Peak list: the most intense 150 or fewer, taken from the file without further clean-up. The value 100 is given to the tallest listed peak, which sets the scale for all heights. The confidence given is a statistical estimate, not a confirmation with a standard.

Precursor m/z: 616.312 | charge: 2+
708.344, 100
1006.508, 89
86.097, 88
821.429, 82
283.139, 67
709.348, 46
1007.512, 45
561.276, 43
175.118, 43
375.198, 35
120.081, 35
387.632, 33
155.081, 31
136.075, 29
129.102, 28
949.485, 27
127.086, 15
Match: AGPGQLFWAER, 0.99
Modifications: none; Monoisotopic mass: 1230.6146 Da; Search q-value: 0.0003; Species: Bos taurus
Peak annotations: y1 175.118 | y3 375.198 | y4 561.276 | y5 708.344 | y6 821.429 | y7 949.485 | y8 1006.508 | b4 283.139 | GP-CO internal 127.086 | GP internal 155.081 | immonium L/I 86.097 | immonium F 120.081 | y5 13C 709.348 | y8 13C 1007.512

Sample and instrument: The sample was prepared from Bos taurus. Conditions of this sample: strain: TBL20 (BL20 infected with Theileria annulata Hissar); material: extracellular vesicles from culture supernatant; treatment: Theileria annulata infection; time: 12 hours conditioning; medium: RPMI with 20% EV-depleted fetal calf serum; extract: ultracentrifugation EV pellet, tryptic digest. Protease used: trypsin. Run on Q Exactive.